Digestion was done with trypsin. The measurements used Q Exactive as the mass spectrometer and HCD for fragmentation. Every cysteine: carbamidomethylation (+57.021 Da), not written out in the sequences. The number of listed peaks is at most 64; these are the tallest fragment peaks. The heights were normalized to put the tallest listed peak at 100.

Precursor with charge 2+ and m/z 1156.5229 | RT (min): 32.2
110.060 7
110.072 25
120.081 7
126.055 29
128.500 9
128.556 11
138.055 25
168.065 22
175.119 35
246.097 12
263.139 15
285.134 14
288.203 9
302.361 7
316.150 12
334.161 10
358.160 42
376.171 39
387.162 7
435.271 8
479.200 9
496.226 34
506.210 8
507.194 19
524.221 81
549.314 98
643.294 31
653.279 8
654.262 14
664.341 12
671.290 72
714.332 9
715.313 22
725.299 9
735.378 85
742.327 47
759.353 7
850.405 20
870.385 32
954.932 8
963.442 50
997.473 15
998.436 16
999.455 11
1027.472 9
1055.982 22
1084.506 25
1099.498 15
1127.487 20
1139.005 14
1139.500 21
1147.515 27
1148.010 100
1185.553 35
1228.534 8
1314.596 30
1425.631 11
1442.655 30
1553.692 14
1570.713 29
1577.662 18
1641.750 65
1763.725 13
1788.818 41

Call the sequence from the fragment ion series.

The precursor, m/z 1156.5229 with charge state 2+, has neutral mass 2311.031 Da.

y series from the C-terminal end, starting value H2O + H+ (19.018):
y1 175.119: +156.101 = R
y2 288.203: +113.084 = L/I
y3 435.271: +147.068 = F
y4 549.314: +114.043 = N
y5 664.341: +115.027 = D
y6 735.378: +71.037 = A
y7 850.405: +115.027 = D
y8 997.473: +147.068 = F
y9 1084.506: +87.033 = S
y10 1185.553: +101.047 = T
y11 1314.596: +129.043 = E
y12 1442.655: +128.059 = Q
y13 1570.713: +128.058 = Q
y14 1641.750: +71.037 = A
y15 1788.818: +147.068 = F
From the final y ion to the whole peptide (MH+): 523.22 = residues left unassigned

The b ladder begins at 1.007 (a proton) and is read from the N-terminus:
b? 387.162: +386.155 = residues left unassigned
b? 524.221: +137.059 = H
b? 671.290: +147.069 = F
b? 742.327: +71.037 = A
b? 870.385: +128.058 = Q
b? 998.436: +128.051 = Q
b? 1127.487: +129.051 = E
b? 1228.534: +101.047 = T
b? 1577.662: +349.128 = a gap, perhaps W + Y
b? 1763.725: +186.063 = a gap, perhaps W, or A + D, or E + G

That gives <gap 386.155>HFAQQETSFDADNFLR; these steps do not settle the rest. Read L as L or I.

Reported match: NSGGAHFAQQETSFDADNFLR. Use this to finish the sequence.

NSGGA accounts for the 386.155 gap (calc. 386.155).
Its calculated mass is 2311.025 Da, and the precursor gives 2311.031.

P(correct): 99%
Peak assignments:
- 1148.01: precursor-NH3++
- 549.31: y4
- 735.38: y6
- 524.22: b6
- 671.29: b7
- 1641.75: y14
- 963.44: y16++
- 742.33: b8
- 1788.82: y15
- 1185.55: y10
- 175.12: y1
- 496.23: a6
- 870.39: b9
- 643.29: a7
- 1442.66: y12
- 1314.60: y11
- 1570.71: y13
- 1147.52: precursor-H2O++
- 1084.51: y9
- 110.07: immonium H
- 1055.98: y19++
- 1127.49: b11
- 850.41: y7
- 507.19: b6-NH3
- 1577.66: b15
- 998.44: b10
- 1099.50: y20++
- 997.47: y8
- 654.26: b7-NH3
- 285.13: HF internal
- 1553.69: y13-NH3
- 1763.73: b17
- 664.34: y5
- 1425.63: y12-NH3
- 714.33: a8
- 1027.47: y18++
- 725.30: b8-NH3
- 288.20: y2
- 653.28: b7-H2O
- 1228.53: b12
- 506.21: b6-H2O
- 435.27: y3
- 954.93: y16-NH3++
- 387.16: b5
- 120.08: immonium F